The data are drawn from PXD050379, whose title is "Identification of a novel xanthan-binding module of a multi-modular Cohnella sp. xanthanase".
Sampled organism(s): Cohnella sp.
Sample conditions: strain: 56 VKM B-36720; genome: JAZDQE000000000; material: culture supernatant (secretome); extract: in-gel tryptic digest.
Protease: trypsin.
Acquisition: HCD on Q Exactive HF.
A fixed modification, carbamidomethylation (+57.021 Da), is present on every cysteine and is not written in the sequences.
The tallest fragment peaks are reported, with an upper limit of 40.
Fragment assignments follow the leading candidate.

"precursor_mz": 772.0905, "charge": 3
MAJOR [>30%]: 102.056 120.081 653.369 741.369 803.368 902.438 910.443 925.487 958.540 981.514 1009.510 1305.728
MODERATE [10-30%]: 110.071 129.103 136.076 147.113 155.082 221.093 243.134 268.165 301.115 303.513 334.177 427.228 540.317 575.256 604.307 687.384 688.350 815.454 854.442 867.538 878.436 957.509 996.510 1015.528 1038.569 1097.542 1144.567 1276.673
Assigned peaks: 147.113 (y1 +K), 604.307 (y6), 741.369 (y7 +H), 854.442 (y8 +I), 925.487 (y9 +A), 1038.569 (y10 +I), 1305.728 (y13 +PGL), 653.369 (y13 2+), 910.443 (b8), 1009.510 (b9 +V), 1276.673 (b12 +PGL), 129.103 (y1-H2O), 981.514 (a9), 155.082 (PG internal), 268.165 (PGL internal), 102.056 (E immonium), 110.071 (H immonium), 120.081 (F immonium), 136.076 (Y immonium)
Possible sequences:
#1 RTYVEGFGVPGLIAIHQNGTGK (strong, 90%)
PTMs: none
Molecular formula: C104H164N30O30
Calculated mass: 2313.2230 Da
Precursor error: +11.5 ppm
Matched intensity: 54%
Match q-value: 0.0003
Measured neutral mass: 2313.250 Da
Order taken from the database: R1-G8, P10-L12, Q17-G21